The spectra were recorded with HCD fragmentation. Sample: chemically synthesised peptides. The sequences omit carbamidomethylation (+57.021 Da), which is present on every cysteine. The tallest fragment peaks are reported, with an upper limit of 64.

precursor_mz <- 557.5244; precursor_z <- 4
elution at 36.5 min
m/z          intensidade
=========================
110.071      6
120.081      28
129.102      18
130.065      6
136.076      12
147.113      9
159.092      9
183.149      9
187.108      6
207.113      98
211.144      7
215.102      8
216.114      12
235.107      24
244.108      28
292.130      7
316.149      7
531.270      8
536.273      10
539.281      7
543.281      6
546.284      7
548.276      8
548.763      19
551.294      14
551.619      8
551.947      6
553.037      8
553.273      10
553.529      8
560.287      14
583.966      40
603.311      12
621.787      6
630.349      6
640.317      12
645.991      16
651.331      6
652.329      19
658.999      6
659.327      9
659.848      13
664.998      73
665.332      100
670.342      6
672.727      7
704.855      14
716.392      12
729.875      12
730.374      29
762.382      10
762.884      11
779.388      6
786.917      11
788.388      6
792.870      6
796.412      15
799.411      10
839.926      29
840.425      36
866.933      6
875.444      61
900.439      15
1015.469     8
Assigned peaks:
  147.113 y1 +K
  546.284 y9^2
  603.311 y10^2 +N
  659.848 y11^2 +L
  716.392 y12^2 +L
  796.412 y13^2 +C
  531.270 y13^3
  839.926 y14^2 +S
  560.287 y14^3
  875.444 y15^2 +A
  583.966 y15^3
  645.991 y16^3 +W
  664.998 y17^3 +G
  235.107 b2 +SF
  292.130 b3 +G
  129.102 y1-H2O
  316.149 y3-NH3
  651.331 y11-NH3^2
  866.933 y15-NH3^2
  207.113 a2
  553.273 p-NH3^4
  216.114 GW-CO internal
  244.108 GW internal
  110.071 H immonium
  120.081 F immonium
  159.092 W immonium
  553.529 p-NH3^4 iso1
  665.332 y17^3 iso1
  840.425 y14^2 iso1
Top hit: SFGWASCLLNHQRIHSGEK
Conf.: 99%
Theoretical neutral mass: 2226.0753 Da
Precursor mass error: -3.0 ppm
Intensity explained: 67%
Measured neutral mass: 2226.068 Da
Order taken from the database: S1-F2, H11-E18